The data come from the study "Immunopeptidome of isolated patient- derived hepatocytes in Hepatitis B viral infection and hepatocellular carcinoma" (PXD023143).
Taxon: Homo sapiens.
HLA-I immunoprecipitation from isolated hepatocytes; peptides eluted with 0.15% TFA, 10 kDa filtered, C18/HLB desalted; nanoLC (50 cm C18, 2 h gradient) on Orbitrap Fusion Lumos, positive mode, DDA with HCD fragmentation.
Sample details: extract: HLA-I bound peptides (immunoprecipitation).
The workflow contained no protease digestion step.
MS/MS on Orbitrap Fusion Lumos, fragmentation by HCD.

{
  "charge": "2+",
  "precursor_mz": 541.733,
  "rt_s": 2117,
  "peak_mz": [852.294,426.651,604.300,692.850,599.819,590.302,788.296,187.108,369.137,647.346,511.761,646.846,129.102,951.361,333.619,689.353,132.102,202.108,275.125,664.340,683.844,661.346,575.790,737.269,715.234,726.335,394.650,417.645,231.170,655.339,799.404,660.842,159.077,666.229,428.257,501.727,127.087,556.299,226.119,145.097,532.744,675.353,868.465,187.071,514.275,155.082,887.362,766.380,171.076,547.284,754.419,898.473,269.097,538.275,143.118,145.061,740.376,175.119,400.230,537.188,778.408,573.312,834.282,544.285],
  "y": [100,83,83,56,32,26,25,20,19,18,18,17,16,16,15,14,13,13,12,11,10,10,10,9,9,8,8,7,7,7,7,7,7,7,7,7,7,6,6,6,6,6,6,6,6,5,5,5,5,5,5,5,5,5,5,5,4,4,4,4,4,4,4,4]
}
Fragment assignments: 132.102 y1, 231.170 y2, 269.097 b4++, 275.125 b2, 333.619 b5++, 369.137 b6++, 417.645 b7-H2O++, 426.651 b7++, 537.188 b4, 666.229 b5, 737.269 b6, 788.296 b7-CH4SO, 834.282 b7-H2O, 852.294 b7, 887.362 b8-CH4SO, 951.361 b8
ID: HHM(+15.99)DEADVL - very high
PTMs: oxidation on M3
Calculated monoisotopic mass: 1081.4499 Da
Bond coverage: 6 of 8
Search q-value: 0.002
From protein: Phospholipid-transporting ATPase ABCA1 (ABCA1, O95477)
Position in protein: 1089-1097
Species: Homo sapiens
Neutral mass: 1081.451 Da